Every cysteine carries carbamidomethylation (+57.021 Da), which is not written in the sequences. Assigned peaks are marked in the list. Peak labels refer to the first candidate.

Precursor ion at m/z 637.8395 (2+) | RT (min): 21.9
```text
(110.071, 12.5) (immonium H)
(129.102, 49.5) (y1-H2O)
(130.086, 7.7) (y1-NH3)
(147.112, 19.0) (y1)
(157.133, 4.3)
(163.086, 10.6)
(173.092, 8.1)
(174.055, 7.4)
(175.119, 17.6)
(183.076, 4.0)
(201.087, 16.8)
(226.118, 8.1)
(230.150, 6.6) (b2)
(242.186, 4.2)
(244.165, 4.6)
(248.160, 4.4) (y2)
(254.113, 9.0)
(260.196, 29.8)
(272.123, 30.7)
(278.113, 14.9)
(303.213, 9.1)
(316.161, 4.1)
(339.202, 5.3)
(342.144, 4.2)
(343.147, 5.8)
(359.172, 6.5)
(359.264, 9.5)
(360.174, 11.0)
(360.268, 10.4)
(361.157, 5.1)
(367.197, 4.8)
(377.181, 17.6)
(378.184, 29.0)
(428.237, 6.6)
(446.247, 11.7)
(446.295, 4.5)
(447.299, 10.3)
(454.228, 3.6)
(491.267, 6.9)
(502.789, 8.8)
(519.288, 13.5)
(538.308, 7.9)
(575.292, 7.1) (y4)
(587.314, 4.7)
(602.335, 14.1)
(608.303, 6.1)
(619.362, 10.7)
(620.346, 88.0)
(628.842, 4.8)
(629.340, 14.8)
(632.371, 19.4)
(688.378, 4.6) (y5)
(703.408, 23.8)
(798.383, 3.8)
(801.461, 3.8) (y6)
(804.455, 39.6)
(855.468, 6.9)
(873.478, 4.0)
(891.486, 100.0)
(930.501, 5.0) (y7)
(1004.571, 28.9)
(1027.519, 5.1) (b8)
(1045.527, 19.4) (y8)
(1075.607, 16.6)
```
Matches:
* TKDELLHW[Trp->Kynurenin]TK, probability 40%
Neutral mass: 1273.664 Da

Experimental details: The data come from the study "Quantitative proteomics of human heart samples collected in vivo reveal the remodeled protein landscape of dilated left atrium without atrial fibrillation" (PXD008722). Source species: Homo sapiens. Digestion enzyme: trypsin. Acquisition: HCD on Q Exactive.